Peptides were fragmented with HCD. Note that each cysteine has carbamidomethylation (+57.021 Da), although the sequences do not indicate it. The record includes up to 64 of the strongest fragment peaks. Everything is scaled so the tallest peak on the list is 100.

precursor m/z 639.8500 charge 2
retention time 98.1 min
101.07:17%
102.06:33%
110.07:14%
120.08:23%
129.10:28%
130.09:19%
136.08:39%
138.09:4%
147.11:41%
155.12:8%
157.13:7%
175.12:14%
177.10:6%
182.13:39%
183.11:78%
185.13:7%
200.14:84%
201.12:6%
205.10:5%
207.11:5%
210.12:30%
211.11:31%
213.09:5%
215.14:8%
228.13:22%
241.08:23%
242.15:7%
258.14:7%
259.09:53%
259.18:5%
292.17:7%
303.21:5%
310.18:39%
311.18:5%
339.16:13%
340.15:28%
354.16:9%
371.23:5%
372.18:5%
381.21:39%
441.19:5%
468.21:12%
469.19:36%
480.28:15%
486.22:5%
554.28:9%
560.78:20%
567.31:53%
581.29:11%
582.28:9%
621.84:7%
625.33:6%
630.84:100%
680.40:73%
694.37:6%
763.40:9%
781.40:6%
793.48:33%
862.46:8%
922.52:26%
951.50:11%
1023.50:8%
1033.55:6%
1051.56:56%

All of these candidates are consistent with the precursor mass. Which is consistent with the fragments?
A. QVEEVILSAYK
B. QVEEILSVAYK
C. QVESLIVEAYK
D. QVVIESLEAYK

It is B, QVEEILSVAYK. In terms of matched b and y ions, the counts are 8 for A, 11 for B, 6 for C and 5 for D.

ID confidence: confident
Fragment assignments: 147.11 is y_1 +K | 310.18 is y_2 +Y | 381.21 is y_3 +A | 480.28 is y_4 +V | 567.31 is y_5 +S | 680.40 is y_6 +L | 793.48 is y_7 +I | 922.52 is y_8 +E | 1051.56 is y_9 +E | 228.13 is b_2 +QV | 486.22 is b_4 +EE | 129.10 is y_1-H2O | 130.09 is y_1-NH3 | 292.17 is y_2-H2O | 1033.55 is y_9-H2O | 210.12 is b_2-H2O | 211.11 is b_2-NH3 | 339.16 is b_3-H2O | 340.15 is b_3-NH3 | 468.21 is b_4-H2O | 469.19 is b_4-NH3 | 581.29 is b_5-H2O | 582.28 is b_5-NH3 | 694.37 is b_6-H2O | 101.07 is a_1 | 200.14 is a_2 | 630.84 is p-H2O 2+ | 183.11 is int LS-H2O | 201.12 is int LS | 241.08 is int EE-H2O | 258.14 is int SVA | 259.09 is int EE | 354.16 is int EEI-H2O | 371.23 is int LSVA | 372.18 is int EEI | 102.06 is E immonium | 136.08 is Y immonium